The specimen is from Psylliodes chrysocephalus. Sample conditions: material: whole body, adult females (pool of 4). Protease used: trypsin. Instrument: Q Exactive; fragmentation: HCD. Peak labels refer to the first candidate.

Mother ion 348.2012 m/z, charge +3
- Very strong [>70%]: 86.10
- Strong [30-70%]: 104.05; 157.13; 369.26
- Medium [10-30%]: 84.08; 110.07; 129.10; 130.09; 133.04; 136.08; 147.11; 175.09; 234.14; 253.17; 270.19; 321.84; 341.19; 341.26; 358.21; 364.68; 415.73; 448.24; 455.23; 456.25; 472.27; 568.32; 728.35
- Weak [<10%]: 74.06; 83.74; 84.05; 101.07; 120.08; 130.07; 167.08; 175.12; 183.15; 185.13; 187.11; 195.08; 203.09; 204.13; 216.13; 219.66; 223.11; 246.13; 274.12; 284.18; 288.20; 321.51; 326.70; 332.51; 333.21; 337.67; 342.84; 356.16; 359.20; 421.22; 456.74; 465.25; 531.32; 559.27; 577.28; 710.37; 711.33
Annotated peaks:
  147.11 y1
  74.06 y1++
  234.14 y2
  333.21 y3
  448.24 y4
  577.28 y5
  337.67 y6++
  465.25 y8++
  270.19 b2
  369.26 b3
  710.37 b6
  129.10 y1-H2O
  130.09 y1-NH3
  216.13 y2-H2O
  559.27 y5-H2O
  456.25 y8-H2O++
  456.74 y8-NH3++
  253.17 b2-NH3
  341.26 a3
  84.05 imm. E-H2O
  84.08 imm. K-NH3
  86.10 imm. L/I
Matches:
1) IRVPEDVSK	high, 99%
Modifications: none
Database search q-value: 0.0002
From protein: Fatty acid synthase (PSYICH_LOCUS15116, A0A9P0DBQ1)
Protein positions: 968-976
Organism: Psylliodes chrysocephalus
Precursor neutral mass: 1041.582 Da
Probably co-isolated: MAIC[Carbamidomethyl]INHGK/3 at m/z 348.51, with b2 203.09, y2 204.13, y3 341.19, y4 455.23, y5 568.32, y6 728.35